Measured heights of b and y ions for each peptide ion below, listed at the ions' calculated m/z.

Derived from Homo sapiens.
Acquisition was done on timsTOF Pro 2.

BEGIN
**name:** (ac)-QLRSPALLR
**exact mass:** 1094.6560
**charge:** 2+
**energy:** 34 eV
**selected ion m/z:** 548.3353
#m/e  rel_int  ion
288.203  100  y2+
401.287  79  y3+
472.324  48  y4+
569.377  82  y5+
808.468  73  b7+
812.510  33  y7+
925.594  41  y8+
END

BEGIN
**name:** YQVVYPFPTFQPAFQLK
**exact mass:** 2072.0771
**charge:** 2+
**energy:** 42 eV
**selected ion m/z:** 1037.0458
#m/e  rel_int  ion
292.129  100  b2+
490.266  88  b4+
653.329  23  b5+
703.414  67  y6+
897.451  52  b7+
978.541  32  y8+
1370.678  35  b11+
1420.762  43  y12+
END

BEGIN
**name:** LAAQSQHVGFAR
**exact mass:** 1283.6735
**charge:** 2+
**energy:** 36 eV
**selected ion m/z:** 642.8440
#m/e  rel_int  ion
246.156  78  y2+
256.166  74  b3+
393.224  41  y3+
450.246  68  y4+
549.314  57  y5+
686.373  50  y6+
736.374  68  b7+
814.432  21  y7+
835.442  16  b8+
901.464  100  y8+
1029.522  57  y9+
1039.532  55  b10+
1100.560  36  y10+
END

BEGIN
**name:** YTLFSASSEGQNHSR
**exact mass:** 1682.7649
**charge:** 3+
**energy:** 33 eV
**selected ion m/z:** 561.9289
#m/e  rel_int  ion
265.118  34  b2+
399.210  80  y3+
501.223  80  y9++
513.253  41  y4+
536.742  100  y10++
580.258  80  y11++
698.333  80  y6+
827.375  56  y7+
914.407  48  y8+
1001.440  81  y9+
1072.477  58  y10+
1159.509  47  y11+
END

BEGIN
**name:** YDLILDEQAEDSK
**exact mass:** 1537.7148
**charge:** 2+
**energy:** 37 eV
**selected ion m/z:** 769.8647
#m/e  rel_int  ion
234.145  31  y2+
279.098  43  b2+
349.172  31  y3+
392.182  39  b3+
505.266  100  b4+
549.251  38  y5+
677.310  21  y6+
733.377  22  b6+
806.353  22  y7+
862.419  14  b7+
921.380  11  y8+
990.478  4  b8+
1034.464  28  y9+
1147.548  10  y10+
END

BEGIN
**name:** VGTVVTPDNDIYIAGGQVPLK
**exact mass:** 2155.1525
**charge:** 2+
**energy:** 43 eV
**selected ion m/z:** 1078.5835
#m/e  rel_int  ion
258.145  46  b3+
357.213  100  b4+
357.250  72  y3+
456.282  78  b5+
456.318  41  y4+
557.329  41  b6+
698.420  49  y7+
769.457  63  y8+
882.541  18  y9+
1387.758  22  y13+
1515.769  43  b15+
END

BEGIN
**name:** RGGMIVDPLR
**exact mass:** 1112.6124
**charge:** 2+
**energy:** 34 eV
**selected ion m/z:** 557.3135
#m/e  rel_int  ion
385.256  52  y3+
515.276  21  b5+
599.351  17  y5+
614.344  24  b6+
729.371  100  b7+
900.497  39  y8+
939.508  32  b9+
957.519  22  y9+
END